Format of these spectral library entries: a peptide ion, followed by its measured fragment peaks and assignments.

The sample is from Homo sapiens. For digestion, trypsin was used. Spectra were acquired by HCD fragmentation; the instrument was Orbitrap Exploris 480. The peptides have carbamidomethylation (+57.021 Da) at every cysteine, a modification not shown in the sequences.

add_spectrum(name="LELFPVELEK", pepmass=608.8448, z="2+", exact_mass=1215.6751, data=[(243.13, 100, "b(2)"), (714.40, 85, "y(6)"), (215.14, 70, "a(2)"), (326.17, 37, "int. PVE"), (227.00, 33), (861.47, 28, "y(7)"), (974.55, 27, "y(8)"), (197.13, 24, "int. PV"), (120.08, 23, "Imm-F"), (356.22, 20, "b(3)"), (233.17, 18), (568.30, 16), (357.71, 15, "y(6) 2+"), (439.25, 14, "int. PVEL"), (518.28, 14, "y(4)"), (389.24, 13, "y(3)"), (676.09, 11), (586.32, 11), (147.08, 10), (279.99, 10), (169.13, 10, "int. PV-CO"), (175.62, 9), (130.56, 9), (699.60, 9), (271.45, 9), (509.20, 8), (175.69, 8)])
Probability correct: 0.99

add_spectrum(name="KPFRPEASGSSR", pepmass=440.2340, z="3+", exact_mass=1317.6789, data=[(595.80, 100, "y(11) 2+"), (288.20, 35), (129.10, 25), (547.27, 13, "y(10) 2+"), (175.12, 13, "y(1)"), (406.85, 12), (790.37, 11, "y(8)"), (403.23, 11), (252.11, 10), (412.53, 9), (307.68, 9), (235.08, 9), (401.52, 7), (397.53, 6, "y(11) 3+"), (418.20, 6), (531.33, 6), (380.52, 5), (587.29, 5, "y(11)-NH3 2+"), (564.27, 5, "y(6)"), (492.24, 5), (639.23, 4), (510.19, 4), (406.20, 4, "y(4)"), (224.11, 4), (227.01, 4), (406.52, 4), (398.53, 3), (434.89, 3), (158.09, 3, "y(1)-NH3"), (380.19, 3), (586.79, 3, "y(11)-H2O 2+"), (129.11, 3, "Imm-R"), (226.99, 3), (473.74, 3, "y(9) 2+"), (401.23, 3), (428.18, 3), (419.86, 3), (493.23, 3, "y(5)"), (401.17, 3), (1034.50, 3), (383.85, 3), (622.20, 3), (417.18, 2), (245.13, 2, "y(2)-NH3"), (339.68, 2), (374.84, 2), (257.65, 2), (391.53, 2), (1102.12, 2), (1056.91, 2), (524.25, 2), (714.29, 2), (790.52, 2), (322.67, 2)])
Probability correct: 0.99